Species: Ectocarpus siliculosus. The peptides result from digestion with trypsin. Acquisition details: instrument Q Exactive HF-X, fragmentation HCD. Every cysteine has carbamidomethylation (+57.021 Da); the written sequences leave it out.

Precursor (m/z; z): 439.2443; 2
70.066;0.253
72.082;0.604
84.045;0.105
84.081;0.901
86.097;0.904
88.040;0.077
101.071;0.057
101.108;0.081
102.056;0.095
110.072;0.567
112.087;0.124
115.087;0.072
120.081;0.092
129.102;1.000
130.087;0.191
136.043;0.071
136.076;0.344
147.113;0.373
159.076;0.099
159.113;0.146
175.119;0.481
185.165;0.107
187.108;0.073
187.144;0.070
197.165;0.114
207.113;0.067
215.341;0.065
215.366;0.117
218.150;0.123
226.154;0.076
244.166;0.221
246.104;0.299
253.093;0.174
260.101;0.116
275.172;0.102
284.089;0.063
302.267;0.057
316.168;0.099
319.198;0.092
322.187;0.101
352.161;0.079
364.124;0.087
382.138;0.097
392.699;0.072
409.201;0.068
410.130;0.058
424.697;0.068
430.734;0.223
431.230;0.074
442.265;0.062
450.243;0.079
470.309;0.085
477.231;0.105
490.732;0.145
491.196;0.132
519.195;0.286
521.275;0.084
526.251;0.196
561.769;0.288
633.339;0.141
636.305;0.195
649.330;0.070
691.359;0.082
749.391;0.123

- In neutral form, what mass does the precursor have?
  Taking the proton mass 1.00728 off the m/z and then multiplying by 2 gives 876.474 Da.

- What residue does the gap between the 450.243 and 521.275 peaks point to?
  Gap 71.032: alanine (A), residue mass 71.037.

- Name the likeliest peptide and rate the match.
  {"KLDAMTAK": "99%"}

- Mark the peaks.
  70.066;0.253 none
72.082;0.604 none
84.045;0.105 none
84.081;0.901 imm K-NH3
86.097;0.904 imm L/I
88.040;0.077 imm D
101.071;0.057 none
101.108;0.081 a_1
102.056;0.095 none
110.072;0.567 none
112.087;0.124 none
115.087;0.072 none
120.081;0.092 none
129.102;1.000 y_1-H2O
130.087;0.191 y_1-NH3
136.043;0.071 none
136.076;0.344 none
147.113;0.373 y_1
159.076;0.099 none
159.113;0.146 none
175.119;0.481 none
185.165;0.107 none
187.108;0.073 none
187.144;0.070 none
197.165;0.114 none
207.113;0.067 none
215.341;0.065 none
215.366;0.117 none
218.150;0.123 y_2
226.154;0.076 none
244.166;0.221 none
246.104;0.299 none
253.093;0.174 none
260.101;0.116 none
275.172;0.102 none
284.089;0.063 none
302.267;0.057 none
316.168;0.099 none
319.198;0.092 y_3
322.187;0.101 none
352.161;0.079 none
364.124;0.087 none
382.138;0.097 none
392.699;0.072 none
409.201;0.068 none
410.130;0.058 none
424.697;0.068 none
430.734;0.223 parent-NH3++
431.230;0.074 none
442.265;0.062 none
450.243;0.079 y_4
470.309;0.085 none
477.231;0.105 none
490.732;0.145 none
491.196;0.132 none
519.195;0.286 none
521.275;0.084 y_5
526.251;0.196 none
561.769;0.288 none
633.339;0.141 none
636.305;0.195 y_6
649.330;0.070 none
691.359;0.082 none
749.391;0.123 y_7

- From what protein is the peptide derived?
  Uncharacterized protein (Esi_0283_0013, D8LK88), residues 845 to 852.

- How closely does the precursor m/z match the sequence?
  The calculated m/z comes out at 439.2442, for an error of +0.2 ppm.

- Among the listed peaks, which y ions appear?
  y1, y2, y3, y4, y5, y6 and y7.